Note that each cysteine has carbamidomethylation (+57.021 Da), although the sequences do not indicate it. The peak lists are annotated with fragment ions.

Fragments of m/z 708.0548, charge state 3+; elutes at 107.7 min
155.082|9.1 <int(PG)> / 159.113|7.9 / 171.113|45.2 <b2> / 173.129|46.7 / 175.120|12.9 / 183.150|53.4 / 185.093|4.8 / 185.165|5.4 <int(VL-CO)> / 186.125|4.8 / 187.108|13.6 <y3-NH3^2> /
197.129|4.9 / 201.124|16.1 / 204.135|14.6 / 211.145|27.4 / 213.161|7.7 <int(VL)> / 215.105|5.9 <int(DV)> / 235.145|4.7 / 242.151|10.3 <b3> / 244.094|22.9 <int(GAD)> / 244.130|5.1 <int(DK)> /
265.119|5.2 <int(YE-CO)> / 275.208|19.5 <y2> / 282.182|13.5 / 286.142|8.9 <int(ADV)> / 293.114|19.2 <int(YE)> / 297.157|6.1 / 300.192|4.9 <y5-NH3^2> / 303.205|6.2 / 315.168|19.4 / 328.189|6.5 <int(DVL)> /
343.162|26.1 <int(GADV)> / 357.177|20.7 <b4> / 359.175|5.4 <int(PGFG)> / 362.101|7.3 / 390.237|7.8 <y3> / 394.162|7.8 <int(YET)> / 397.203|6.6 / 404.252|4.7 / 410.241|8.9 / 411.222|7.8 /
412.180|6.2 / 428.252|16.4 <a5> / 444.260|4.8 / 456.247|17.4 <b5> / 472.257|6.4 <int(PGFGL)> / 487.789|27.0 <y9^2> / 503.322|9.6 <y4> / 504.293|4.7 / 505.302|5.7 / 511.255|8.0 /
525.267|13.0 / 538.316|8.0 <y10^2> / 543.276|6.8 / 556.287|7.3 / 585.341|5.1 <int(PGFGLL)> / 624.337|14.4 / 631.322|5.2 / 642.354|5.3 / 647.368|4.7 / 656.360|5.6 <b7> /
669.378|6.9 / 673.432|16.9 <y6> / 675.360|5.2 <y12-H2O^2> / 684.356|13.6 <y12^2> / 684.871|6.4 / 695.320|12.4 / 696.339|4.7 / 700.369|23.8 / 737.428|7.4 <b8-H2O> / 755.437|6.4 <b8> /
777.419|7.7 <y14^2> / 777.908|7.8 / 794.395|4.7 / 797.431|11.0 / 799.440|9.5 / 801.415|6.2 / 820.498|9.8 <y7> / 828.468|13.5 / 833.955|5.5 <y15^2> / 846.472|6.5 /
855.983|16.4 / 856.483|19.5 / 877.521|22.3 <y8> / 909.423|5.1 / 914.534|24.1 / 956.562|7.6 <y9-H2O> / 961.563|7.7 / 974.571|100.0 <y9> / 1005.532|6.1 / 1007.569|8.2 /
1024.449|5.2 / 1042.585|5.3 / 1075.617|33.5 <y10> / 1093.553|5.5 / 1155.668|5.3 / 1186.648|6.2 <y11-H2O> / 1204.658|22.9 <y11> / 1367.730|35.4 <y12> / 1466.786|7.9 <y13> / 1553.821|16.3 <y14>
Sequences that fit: {"IGADVLSVYETPGFGLLDKK": 0.99}
Monoisotopic mass: 2121.1358 Da
Precursor error: +3.2 ppm
Share of listed intensity explained: 54%
Residues the ladder does not order: I1-G2, G15-L16
Probably co-isolated: SLPILGFTHLQPAQLTTVGK (3+), giving b2 201.124, y2 204.135, y3 303.205, y4 404.252, y5 505.302, y9 914.534

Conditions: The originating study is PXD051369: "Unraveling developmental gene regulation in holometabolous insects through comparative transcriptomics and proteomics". The sample is from Bombyx mori. The digesting enzyme was trypsin. Spectra were recorded on Orbitrap Exploris 480 using HCD fragmentation.